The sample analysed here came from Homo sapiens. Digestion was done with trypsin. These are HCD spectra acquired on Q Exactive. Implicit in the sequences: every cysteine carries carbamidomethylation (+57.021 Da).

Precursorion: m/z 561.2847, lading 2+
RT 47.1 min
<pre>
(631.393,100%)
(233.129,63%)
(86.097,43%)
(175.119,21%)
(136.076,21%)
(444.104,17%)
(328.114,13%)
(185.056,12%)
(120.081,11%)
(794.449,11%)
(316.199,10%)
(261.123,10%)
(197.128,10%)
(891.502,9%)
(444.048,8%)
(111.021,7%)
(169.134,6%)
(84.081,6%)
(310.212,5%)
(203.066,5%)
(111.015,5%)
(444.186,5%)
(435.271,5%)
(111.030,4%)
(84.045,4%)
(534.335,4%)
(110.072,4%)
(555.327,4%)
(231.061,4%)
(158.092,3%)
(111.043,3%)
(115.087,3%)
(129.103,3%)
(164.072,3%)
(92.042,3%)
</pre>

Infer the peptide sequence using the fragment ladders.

The precursor has m/z 561.2847 and charge 2+, which gives a neutral mass of 1120.555 Da.

The y ladder begins at 19.018 (water plus a proton) and is read from the C-terminus:
y1 175.119: +156.101 = R
y3 435.271: +260.152 = a gap, perhaps F + L/I
y4 534.335: +99.064 = V
y5 631.393: +97.058 = P
y6 794.449: +163.056 = Y
y7 891.502: +97.053 = P
Remaining mass between the last y ion and MH+: 230.06 = a mass that would fit D + D

Series: b; read from: N-terminus; start: a proton (1.007):
b2 231.061: +230.054 = a mass that would fit D + D
b3 328.114: +97.053 = P

These singly charged ions give only part of the sequence: <gap 230.054>PYPV<gap 260.152>R.

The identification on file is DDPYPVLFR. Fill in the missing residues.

230.054 = DD (calculated 230.054)
260.152 = LF (calculated 260.152)
Whole peptide: calculated 1120.555 Da, measured 1120.555.

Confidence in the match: almost certain
Ions assigned:
immonium L/I	86.097
immonium F	120.081
immonium Y	136.076
y1-NH3	158.092
internal PV-CO	169.134
y1	175.119
internal PV	197.128
a2	203.066
b2	231.061
internal PY-CO	233.129
internal PY	261.123
internal PVL	310.212
y5²⁺	316.199
b3	328.114
y3	435.271
y4	534.335
y5	631.393
y6	794.449
y7	891.502